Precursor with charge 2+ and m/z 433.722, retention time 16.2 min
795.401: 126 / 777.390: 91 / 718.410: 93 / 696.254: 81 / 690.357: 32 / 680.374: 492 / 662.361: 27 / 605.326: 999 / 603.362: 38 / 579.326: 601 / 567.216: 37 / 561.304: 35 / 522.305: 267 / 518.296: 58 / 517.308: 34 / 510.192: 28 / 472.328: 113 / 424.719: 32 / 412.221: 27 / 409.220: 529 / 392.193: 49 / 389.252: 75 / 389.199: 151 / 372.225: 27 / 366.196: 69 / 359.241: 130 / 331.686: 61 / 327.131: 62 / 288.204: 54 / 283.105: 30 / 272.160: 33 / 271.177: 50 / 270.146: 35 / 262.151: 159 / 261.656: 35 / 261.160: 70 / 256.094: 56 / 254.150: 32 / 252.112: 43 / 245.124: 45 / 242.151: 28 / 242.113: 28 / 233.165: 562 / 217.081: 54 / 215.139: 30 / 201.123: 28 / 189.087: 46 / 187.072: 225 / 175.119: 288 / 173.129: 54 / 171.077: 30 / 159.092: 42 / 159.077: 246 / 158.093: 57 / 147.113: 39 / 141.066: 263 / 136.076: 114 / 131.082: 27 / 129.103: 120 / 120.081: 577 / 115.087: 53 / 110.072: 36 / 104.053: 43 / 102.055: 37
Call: ADTGLFSR
Certainty: 99%
Alternatives: nothing close
Molecular formula: C37H59N11O13
Monoisotopic mass: 865.4294 Da
Share of listed intensity explained: 61%
Backbone bonds with an ion: 7 of 7
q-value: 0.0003
Measured neutral mass: 865.429 Da
Order not fixed by the main ion series: none
Assignments: 175.12 [y1 +R], 262.15 [y2 +S], 409.22 [y3 +F], 522.31 [y4 +L], 261.66 [y4^2], 579.33 [y5 +G], 680.37 [y6 +T], 795.40 [y7 +D], 187.07 [b2 +AD], 158.09 [y1-NH3], 245.12 [y2-NH3], 392.19 [y3-NH3], 662.36 [y6-H2O], 331.69 [y6-H2O^2], 777.39 [y7-H2O], 389.20 [y7-H2O^2], 327.13 [b4-H2O], 159.08 [a2], 424.72 [p-H2O^2], 189.09 [int. DT-CO], 217.08 [int. DT], 233.17 [int. LF-CO], 254.15 [int. TGL-H2O], 261.16 [int. LF], 272.16 [int. TGL], 120.08 [imm F]

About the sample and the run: The proteins underwent trypsin digestion. Instrument used: Q Exactive.